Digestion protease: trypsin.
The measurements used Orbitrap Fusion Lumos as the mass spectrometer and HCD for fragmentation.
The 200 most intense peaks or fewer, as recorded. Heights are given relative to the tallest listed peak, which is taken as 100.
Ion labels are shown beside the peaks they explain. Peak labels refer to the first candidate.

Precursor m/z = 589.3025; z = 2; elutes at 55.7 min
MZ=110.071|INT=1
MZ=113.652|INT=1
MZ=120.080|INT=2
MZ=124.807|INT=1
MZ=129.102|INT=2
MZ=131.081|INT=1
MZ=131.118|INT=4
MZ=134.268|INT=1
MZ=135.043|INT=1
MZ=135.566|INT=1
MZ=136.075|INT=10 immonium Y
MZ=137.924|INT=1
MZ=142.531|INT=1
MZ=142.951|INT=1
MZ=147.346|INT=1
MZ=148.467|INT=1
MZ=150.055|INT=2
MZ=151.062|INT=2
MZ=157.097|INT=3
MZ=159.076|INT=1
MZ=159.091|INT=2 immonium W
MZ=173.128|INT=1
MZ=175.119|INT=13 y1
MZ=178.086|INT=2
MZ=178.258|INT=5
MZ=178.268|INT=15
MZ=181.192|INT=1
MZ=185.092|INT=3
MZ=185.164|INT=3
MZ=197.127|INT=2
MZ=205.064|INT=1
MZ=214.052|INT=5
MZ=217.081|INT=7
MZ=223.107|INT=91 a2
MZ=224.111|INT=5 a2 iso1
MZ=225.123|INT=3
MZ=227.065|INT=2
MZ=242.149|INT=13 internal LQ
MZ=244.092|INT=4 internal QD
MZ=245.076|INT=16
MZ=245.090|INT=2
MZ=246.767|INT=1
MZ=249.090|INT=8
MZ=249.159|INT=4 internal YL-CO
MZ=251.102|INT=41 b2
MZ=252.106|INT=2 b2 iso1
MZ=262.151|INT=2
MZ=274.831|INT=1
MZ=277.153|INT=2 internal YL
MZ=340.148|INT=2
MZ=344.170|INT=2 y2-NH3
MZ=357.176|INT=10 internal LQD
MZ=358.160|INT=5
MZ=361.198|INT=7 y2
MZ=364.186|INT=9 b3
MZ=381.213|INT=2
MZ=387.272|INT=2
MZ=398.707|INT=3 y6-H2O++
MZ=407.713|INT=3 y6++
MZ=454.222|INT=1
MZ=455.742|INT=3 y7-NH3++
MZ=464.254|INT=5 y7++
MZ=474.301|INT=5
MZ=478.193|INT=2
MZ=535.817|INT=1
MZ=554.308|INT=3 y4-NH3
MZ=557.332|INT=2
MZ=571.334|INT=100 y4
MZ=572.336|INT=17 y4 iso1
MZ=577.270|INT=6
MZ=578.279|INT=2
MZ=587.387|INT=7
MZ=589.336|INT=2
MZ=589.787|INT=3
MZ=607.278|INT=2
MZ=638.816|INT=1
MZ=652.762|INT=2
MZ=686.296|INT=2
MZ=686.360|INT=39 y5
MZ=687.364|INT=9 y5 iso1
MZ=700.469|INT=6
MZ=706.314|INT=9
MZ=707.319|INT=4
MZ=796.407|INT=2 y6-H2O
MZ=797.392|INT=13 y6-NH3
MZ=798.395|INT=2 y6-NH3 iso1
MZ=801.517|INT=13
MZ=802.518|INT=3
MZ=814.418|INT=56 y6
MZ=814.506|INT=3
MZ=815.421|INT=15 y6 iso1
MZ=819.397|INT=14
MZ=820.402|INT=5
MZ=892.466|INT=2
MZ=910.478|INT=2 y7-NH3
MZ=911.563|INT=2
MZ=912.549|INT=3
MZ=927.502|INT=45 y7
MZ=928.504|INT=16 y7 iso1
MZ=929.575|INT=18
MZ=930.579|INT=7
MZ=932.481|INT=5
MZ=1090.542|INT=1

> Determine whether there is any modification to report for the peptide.
None to report.

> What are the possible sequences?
{"SYLQDPIWR": "very high"}

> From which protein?
Cytoplasmic FMR1-interacting protein (CYFIP2, A0A096N9L4, Papio anubis), residues 1126 to 1134.

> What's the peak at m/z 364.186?
What appears at m/z 364.186 is b3, namely the first 3 residues (SYL), charge 1+.